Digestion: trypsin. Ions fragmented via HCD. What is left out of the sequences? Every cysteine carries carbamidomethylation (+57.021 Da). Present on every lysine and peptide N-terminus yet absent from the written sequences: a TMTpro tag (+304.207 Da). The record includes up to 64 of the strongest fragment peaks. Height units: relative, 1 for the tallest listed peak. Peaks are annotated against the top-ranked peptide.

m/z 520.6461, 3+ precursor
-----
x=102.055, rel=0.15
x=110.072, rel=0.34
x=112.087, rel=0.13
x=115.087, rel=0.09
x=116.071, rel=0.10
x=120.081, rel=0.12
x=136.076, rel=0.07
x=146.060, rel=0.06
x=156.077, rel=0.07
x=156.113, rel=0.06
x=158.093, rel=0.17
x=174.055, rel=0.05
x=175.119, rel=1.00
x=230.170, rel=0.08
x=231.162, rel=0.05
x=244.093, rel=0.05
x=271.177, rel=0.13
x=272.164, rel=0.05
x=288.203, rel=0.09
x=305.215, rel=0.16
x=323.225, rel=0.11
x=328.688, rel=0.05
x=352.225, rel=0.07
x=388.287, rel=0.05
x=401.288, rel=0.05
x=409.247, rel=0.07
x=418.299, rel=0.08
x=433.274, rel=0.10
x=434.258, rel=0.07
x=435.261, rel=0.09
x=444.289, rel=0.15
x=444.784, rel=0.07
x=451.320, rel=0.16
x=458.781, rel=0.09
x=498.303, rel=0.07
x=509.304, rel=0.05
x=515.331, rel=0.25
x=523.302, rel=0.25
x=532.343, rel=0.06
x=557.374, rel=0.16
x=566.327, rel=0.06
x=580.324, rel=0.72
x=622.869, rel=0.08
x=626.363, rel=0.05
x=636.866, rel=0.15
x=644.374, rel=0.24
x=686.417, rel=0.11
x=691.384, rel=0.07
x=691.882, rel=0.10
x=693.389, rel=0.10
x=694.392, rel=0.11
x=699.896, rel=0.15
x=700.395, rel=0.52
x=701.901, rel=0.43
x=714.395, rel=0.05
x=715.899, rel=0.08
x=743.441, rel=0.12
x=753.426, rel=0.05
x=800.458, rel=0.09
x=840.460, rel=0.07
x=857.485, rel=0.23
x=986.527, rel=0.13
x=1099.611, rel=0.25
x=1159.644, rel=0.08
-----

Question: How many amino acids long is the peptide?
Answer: 10 residues in total.

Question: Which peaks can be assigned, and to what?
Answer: [(175.119, "y1"), (580.324, "b7(2+)"), (523.302, "b6(2+)"), (515.331, "y4"), (1099.611, "y9"), (644.374, "y5"), (857.485, "y7"), (158.093, "y1-NH3"), (305.215, "whole tag"), (557.374, "b2-NH3"), (102.055, "immonium E"), (636.866, "b8(2+)"), (271.177, "y2-NH3"), (986.527, "y8"), (112.087, "immonium R-NH3"), (743.441, "y6"), (686.417, "b3-NH3"), (458.781, "b5(2+)"), (800.458, "b4-NH3"), (288.203, "y2"), (1159.644, "b7"), (352.225, "b3(2+)"), (840.460, "y7-NH3"), (498.303, "y4-NH3"), (409.247, "b4(2+)"), (244.093, "internal EN"), (401.288, "y3"), (231.162, "b1(2+)"), (626.363, "y5-H2O")]

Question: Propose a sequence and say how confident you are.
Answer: RLENVENLLR [confident]